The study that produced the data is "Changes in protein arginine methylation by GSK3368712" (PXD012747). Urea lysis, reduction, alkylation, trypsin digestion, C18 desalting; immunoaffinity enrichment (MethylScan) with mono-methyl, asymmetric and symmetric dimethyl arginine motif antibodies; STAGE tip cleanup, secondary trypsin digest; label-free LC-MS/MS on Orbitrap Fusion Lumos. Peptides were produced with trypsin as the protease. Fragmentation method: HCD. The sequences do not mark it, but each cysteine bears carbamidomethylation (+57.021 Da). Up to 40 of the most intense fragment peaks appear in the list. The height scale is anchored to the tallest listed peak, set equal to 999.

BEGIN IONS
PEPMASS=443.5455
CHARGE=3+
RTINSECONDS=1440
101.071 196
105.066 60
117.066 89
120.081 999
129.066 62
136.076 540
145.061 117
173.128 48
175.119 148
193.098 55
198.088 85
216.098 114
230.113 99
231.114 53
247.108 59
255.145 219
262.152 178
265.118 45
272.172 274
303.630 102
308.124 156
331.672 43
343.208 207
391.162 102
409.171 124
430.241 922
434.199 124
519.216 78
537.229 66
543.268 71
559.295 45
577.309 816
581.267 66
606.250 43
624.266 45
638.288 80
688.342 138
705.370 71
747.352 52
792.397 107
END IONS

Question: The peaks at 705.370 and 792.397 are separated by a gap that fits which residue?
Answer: They sit 87.027 apart, and that matches serine (S) (residue mass 87.032).

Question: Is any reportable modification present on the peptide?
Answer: No, nothing to report.

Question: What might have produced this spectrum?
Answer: {"SGYTQSQFSAPR": 0.99}

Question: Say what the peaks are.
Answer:
101.071,Imm-Q
117.066,a2
120.081,Imm-F
136.076,Imm-Y
145.061,b2
175.119,y1
198.088,int QS-18
216.098,int QS
230.113,int TQ
247.108,int YT-18
255.145,y2-17
265.118,int YT
272.172,y2
308.124,b3
343.208,y3
391.162,b4-18
409.171,b4
430.241,y4
519.216,b5-18
537.229,b5
559.295,y5-18
577.309,y5
606.250,b6-18
624.266,b6
688.342,y6-17
705.370,y6
792.397,y7

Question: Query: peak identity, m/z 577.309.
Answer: The ion observed at m/z 577.309 is y5. It represents the last 5 residues (FSAPR), charge 1+.

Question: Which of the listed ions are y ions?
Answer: y1, y2, y3, y4, y5, y6 and y7.